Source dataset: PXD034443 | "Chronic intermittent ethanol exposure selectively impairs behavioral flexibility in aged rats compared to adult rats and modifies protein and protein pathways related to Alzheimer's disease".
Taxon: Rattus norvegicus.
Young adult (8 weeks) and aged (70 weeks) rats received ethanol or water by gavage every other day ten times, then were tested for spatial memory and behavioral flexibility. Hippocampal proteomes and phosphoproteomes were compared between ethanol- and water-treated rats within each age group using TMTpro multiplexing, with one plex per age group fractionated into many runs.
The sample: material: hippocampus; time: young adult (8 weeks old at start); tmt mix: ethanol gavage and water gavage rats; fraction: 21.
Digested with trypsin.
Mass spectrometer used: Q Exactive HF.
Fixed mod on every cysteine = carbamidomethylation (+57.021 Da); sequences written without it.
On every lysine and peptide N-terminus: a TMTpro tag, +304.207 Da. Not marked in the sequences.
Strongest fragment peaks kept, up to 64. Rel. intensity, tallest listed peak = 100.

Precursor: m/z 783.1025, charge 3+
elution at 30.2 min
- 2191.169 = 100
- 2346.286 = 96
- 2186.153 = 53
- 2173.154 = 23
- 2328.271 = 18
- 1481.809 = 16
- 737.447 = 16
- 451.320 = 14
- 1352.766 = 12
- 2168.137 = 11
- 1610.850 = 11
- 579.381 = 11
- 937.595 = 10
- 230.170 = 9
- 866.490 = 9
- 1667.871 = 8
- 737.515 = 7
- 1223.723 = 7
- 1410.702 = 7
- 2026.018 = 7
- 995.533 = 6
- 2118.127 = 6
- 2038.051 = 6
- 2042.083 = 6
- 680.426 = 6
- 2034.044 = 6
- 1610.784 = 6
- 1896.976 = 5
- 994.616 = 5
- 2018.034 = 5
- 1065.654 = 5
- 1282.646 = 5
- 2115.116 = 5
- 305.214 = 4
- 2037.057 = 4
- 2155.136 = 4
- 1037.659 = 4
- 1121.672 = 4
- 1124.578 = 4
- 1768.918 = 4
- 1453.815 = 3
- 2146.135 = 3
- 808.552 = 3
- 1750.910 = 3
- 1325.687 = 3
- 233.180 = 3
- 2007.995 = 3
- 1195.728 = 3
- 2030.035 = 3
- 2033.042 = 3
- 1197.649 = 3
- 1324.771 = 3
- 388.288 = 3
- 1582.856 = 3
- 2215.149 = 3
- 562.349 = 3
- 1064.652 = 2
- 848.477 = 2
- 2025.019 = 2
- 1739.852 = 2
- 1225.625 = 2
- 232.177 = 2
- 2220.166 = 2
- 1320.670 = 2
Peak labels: 305.21 tag ion; 451.32 y1; 562.35 y2-NH3; 579.38 y2; 680.43 y3; 737.45 y4; 737.52 b1; 808.55 b2; 848.48 y5-H2O; 866.49 y5; 937.60 b3; 994.62 b4; 995.53 y6; 1037.66 a5; 1065.65 b5; 1124.58 y7; 1195.73 a7; 1223.72 b7; 1225.63 y8; 1282.65 y9; 1324.77 a8; 1352.77 b8; 1410.70 y11; 1453.82 a9; 1481.81 b9; 1582.86 a10; 1610.78 y13; 1610.85 b10; 1667.87 b11; 1750.91 b12-H2O; 1768.92 b12; 1896.98 b13
Shortlist:
* KAEGAGTEEEGTQK: near certain, 99%
Theoretical neutral mass: 2346.2849 Da
Intensity explained: 34%
Protein: Brain acid soluble protein 1 (Basp1, Q05175)
Location: 25-38
Species: Rattus norvegicus
Residues whose order the peaks leave open: none